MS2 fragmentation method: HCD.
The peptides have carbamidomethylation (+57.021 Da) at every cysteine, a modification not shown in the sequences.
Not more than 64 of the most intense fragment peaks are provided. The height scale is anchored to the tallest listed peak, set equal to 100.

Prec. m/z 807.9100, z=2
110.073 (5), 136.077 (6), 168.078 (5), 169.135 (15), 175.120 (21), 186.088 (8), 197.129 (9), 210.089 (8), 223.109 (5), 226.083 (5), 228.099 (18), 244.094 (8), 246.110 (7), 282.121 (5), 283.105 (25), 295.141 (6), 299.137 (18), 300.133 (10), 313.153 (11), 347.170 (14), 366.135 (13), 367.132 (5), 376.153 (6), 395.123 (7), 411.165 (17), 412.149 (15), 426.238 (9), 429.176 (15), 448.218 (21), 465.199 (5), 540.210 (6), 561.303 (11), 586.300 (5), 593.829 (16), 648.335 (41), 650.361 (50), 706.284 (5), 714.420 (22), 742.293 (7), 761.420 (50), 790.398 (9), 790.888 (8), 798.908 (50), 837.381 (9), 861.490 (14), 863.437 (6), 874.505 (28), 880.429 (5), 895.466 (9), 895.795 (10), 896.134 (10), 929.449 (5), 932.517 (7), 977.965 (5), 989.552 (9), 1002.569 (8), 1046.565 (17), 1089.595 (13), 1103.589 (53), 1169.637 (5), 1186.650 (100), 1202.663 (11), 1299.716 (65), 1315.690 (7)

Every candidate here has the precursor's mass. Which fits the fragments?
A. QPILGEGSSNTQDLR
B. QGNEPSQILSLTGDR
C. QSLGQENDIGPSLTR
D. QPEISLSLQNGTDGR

(B)

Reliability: 0.99
Fragment annotation:
b2-H2O	168.078
y1	175.120
b2	186.088
int. NE-H2O	226.083
int. NE	244.094
b3-H2O	282.121
b3-NH3	283.105
int. PSQ-H2O	295.141
b3	300.133
int. PSQ	313.153
y3	347.170
b4-H2O	411.165
b4-NH3	412.149
int. PSQI	426.238
b4	429.176
y4	448.218
y5	561.303
y11²⁺	593.829
y6	648.335
y7	761.420
p-H2O²⁺	798.908
b8-NH3	837.381
y8	874.505
y9	1002.569
y10	1089.595
y11	1186.650
y12	1315.690